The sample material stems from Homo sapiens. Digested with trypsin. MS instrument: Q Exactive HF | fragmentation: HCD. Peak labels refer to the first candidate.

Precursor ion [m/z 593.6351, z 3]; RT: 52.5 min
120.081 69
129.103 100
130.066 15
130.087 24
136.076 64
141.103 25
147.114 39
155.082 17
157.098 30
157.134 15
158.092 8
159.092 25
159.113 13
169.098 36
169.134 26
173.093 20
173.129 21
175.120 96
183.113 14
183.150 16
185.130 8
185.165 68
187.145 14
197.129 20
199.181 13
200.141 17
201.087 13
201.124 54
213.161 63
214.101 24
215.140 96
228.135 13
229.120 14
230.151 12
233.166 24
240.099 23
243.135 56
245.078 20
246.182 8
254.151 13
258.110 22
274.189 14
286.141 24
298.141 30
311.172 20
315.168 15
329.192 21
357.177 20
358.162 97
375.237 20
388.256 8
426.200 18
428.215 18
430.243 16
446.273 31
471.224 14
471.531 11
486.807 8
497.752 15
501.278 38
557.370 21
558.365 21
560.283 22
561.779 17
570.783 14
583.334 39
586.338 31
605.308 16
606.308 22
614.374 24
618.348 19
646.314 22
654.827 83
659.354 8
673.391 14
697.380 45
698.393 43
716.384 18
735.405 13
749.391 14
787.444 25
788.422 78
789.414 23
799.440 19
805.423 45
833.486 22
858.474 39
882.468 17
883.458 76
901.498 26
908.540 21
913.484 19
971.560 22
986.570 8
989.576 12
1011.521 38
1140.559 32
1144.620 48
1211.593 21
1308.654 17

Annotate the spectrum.
175.120 = y1, 274.189 = y2, 375.237 = y3, 446.273 = y4, 583.334 = y5, 697.380 = y6, 883.458 = y7, 1011.521 = y8, 1140.559 = y9, 570.783 = y9++, 1211.593 = y10, 606.308 = y10++, 1308.654 = y11, 654.827 = y11++, 243.135 = b2, 358.162 = b3, 158.092 = y1-NH3, 497.752 = y8-NH3++, 561.779 = y9-H2O++, 646.314 = y11-NH3++, 215.140 = a2, 298.141 = int. PAE, 426.200 = int. PAEQ, 159.092 = W immonium

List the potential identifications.
LEDLPAEQWNHATVR, confident, 99%

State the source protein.
DNA-binding protein SATB2 (SATB2, Q9UPW6), residues 162 to 176.

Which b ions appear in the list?
b2 and b3.